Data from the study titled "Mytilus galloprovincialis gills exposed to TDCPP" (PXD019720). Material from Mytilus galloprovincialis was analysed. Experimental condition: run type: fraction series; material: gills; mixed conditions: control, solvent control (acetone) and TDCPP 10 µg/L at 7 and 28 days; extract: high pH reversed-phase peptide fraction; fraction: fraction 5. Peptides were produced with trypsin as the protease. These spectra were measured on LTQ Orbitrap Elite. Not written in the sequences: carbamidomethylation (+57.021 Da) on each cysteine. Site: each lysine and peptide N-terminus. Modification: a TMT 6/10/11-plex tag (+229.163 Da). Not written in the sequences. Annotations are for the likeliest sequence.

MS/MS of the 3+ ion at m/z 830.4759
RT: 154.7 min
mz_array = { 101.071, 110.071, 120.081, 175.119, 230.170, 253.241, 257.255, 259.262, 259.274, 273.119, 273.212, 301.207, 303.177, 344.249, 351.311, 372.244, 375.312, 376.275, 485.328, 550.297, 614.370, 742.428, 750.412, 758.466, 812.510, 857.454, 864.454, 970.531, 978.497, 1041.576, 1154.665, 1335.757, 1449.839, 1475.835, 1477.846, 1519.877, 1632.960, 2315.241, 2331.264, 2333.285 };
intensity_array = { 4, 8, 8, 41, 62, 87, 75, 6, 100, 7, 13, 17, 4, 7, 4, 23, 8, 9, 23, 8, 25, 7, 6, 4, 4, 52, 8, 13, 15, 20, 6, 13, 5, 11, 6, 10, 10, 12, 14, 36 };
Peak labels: 175.119 [y1+], 550.297 [y4+], 750.412 [y6+], 864.454 [y7+], 978.497 [y8+], 1335.757 [y9+], 1519.877 [y11+], 1632.960 [y12+], 301.207 [b1+], 372.244 [b2+], 485.328 [b3+], 614.370 [b4+], 742.428 [b5+], 857.454 [b6+], 970.531 [b7+], 1041.576 [b8+], 1154.665 [b9+], 273.119 [y2-NH3+], 273.212 [a1+], 344.249 [a2+], 101.071 [immonium Q], 120.081 [immonium F], 230.170 [whole tag]
First choice: AALEQDLAIKNNSIFIDR
Posterior probability: 99%
Molecular formula: C105[13C]8H187N27[15N]2O33; Calculated monoisotopic mass: 2488.4055 Da; Precursor error: +0.1 ppm; Bonds covered: 14 of 17; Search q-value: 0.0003